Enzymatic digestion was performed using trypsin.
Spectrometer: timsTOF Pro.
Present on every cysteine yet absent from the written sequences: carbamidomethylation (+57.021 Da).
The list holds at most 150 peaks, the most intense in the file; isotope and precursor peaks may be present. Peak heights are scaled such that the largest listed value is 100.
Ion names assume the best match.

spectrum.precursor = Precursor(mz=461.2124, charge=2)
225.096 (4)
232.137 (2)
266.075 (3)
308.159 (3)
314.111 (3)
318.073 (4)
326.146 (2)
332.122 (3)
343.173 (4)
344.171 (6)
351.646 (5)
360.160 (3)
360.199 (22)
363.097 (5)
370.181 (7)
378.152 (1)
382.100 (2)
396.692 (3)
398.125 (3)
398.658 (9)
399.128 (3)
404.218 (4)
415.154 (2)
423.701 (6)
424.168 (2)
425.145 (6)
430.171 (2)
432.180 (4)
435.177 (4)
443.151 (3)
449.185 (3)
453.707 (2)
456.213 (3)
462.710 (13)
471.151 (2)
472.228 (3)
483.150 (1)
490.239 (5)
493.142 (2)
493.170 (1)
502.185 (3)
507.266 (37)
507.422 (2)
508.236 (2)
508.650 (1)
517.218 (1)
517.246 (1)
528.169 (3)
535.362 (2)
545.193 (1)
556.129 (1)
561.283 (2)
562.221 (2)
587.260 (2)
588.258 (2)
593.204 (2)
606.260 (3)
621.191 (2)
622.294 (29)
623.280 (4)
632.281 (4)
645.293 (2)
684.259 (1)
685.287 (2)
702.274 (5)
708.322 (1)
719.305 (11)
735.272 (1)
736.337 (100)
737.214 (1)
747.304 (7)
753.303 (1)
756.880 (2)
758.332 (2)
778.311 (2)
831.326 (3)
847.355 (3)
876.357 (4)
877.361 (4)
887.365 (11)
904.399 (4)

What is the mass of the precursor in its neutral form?
920.410 Da. Working: subtract the proton mass 1.00728 from the m/z, then multiply by 2.

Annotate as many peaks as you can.
232.137 y2+ +GR; 360.199 y3+ +Q; 507.266 y4+ +F; 622.294 y5+ +D; 736.337 y6+ +N; 415.154 b4+; 562.221 b5+ +F; 747.304 b7+ +QG; 343.173 y3-NH3+; 490.239 y4-NH3+; 719.305 y6-NH3+; 360.160 y6-NH3++; 847.355 y7-NH3+; 423.701 y7-H2O++; 398.125 b4-NH3+; 545.193 b5-NH3+

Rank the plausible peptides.
GQNDFQGR (near certain, 99%)